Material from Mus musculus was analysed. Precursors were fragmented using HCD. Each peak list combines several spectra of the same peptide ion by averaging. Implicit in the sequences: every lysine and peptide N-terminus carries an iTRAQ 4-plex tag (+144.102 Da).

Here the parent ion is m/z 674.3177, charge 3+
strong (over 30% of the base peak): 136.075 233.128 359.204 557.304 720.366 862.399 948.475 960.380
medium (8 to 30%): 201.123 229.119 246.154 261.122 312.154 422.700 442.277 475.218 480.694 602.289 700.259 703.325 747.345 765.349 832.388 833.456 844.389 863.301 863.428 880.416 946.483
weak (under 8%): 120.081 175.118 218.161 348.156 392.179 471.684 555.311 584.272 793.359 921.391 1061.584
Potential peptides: {"TPVDYIDLPYSSS(+79.97)PSR": 0.85, "TPVDYIDLPYSS(+79.97)SPSR": 0.05}
Modifications: phosphorylation on S13; Formula: C84[13C]3H134N20[15N]O32P; Theoretical neutral mass: 2019.9312 Da; Intensity explained: 84%; Bonds covered: 10 of 15; Taxon: Mus musculus; Residues whose order the peaks leave open: P2-V3, P9-Y10, S11-S13, P14-S15
Matched peaks (best match): 175.118 = y(1) | 359.204 = y(3) | 700.259 = y(6) | 960.380 = y(8) | 480.694 = y(8)^2 | 246.154 = b(1) | 442.277 = b(3) | 557.304 = b(4) | 720.366 = b(5) | 833.456 = b(6) | 948.475 = b(7) | 602.289 = y(6)-H3PO4 | 765.349 = y(7)-H3PO4 | 862.399 = y(8)-H3PO4 | 471.684 = y(8)-H2O^2 | 218.161 = a(1) | 201.123 = internal ID-CO | 229.119 = internal ID | 233.128 = internal PY-CO | 261.122 = internal PY | 312.154 = internal PVD | 348.156 = internal PYS | 392.179 = internal DYI | 475.218 = internal PVDY | 703.325 = internal PVDYID | 136.075 = Imm-Y